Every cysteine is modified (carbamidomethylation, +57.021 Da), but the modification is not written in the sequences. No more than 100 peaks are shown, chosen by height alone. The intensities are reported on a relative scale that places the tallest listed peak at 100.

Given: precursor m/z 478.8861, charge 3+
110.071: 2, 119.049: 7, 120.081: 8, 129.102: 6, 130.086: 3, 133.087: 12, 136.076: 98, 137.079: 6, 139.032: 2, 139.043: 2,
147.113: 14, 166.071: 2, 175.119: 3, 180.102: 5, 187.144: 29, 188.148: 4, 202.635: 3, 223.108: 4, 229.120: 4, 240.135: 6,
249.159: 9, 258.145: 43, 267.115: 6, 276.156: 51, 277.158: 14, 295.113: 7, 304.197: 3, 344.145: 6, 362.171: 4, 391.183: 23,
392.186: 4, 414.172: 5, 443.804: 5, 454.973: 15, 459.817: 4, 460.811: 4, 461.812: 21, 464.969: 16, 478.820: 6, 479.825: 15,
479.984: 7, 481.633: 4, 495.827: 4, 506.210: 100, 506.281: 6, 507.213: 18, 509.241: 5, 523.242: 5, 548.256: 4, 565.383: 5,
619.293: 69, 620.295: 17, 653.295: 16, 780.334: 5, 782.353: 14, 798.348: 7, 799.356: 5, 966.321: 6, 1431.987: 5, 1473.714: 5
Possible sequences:
#1 TLM(+15.99)FGSYLDDEK [99%]
PTMs: oxidation on M3
Chemical formula: C63H95N13O23S
Monoisotopic mass: 1433.6384 Da
Bond coverage: 8 of 11
Order not shown by the fragments: T1-M3, G5-S6
Annotated peaks: y1 = 147.113; y2 = 276.156; y3 = 391.183; y4 = 506.210; y5 = 619.293; y6 = 782.353; b3 = 362.171; b4 = 509.241; b6 = 653.295; y1-H2O = 129.102; y1-NH3 = 130.086; y2-H2O = 258.145; b5-H2O = 548.256; b7-H2O = 798.348; a2 = 187.144; LD internal = 229.120; M(+15.99)F-CO internal = 267.115; M(+15.99)F internal = 295.113; LDD internal = 344.145; Imm-F = 120.081; Imm-Y = 136.076; Imm-Y isotope = 137.079; a2 isotope = 188.148; y2 isotope = 277.158; y3 isotope = 392.186; y4 isotope = 507.213; y5 isotope = 620.295; b7-H2O isotope = 799.356

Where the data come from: The sample originates from Homo sapiens. Digestion of the proteins employed trypsin. Fragmentation technique: HCD.